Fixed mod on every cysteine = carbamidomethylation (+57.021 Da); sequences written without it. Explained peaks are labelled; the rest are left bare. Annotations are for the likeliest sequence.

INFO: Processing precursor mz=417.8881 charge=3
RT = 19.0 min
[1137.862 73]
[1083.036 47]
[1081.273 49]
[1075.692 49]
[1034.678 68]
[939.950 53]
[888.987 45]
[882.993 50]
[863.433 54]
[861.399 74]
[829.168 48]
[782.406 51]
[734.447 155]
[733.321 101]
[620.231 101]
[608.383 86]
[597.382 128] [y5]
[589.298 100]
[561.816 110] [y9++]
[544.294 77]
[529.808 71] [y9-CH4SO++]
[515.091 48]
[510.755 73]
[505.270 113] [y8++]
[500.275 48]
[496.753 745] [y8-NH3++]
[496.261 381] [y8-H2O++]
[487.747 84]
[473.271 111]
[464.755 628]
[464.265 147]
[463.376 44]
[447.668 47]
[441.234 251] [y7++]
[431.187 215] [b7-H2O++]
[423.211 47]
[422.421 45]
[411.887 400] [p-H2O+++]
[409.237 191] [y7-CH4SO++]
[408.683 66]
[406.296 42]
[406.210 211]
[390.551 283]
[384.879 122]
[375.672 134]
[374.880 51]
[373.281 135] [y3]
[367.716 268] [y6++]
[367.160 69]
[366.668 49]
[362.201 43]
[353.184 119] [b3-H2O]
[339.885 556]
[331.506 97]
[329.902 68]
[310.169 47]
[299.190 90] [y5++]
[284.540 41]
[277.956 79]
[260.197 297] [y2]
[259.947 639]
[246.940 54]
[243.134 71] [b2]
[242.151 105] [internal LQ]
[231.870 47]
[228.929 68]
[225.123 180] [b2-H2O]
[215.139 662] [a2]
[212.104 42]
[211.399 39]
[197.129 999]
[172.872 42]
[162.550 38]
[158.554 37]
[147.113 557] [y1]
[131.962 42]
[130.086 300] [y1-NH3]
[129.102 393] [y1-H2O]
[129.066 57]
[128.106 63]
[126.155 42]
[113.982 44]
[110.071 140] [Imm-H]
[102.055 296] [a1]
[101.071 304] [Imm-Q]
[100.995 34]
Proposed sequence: ELQM(ox)HSHLLK (very strong, 99%)
Modifications: oxidation on M4; Elemental formula: C54H90N16O16S; Calculated mass: 1250.6441 Da; From protein: 2-oxoadipate dehydrogenase complex component E1 (DHTKD1, Q96HY7); Taxon: Homo sapiens; Residues whose order the peaks leave open: S6-H7

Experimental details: The sample under study is from Homo sapiens. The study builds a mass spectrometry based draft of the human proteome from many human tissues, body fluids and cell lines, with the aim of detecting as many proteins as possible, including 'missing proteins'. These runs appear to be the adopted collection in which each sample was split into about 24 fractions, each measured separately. Digested with trypsin. Fragmentation mode: HCD.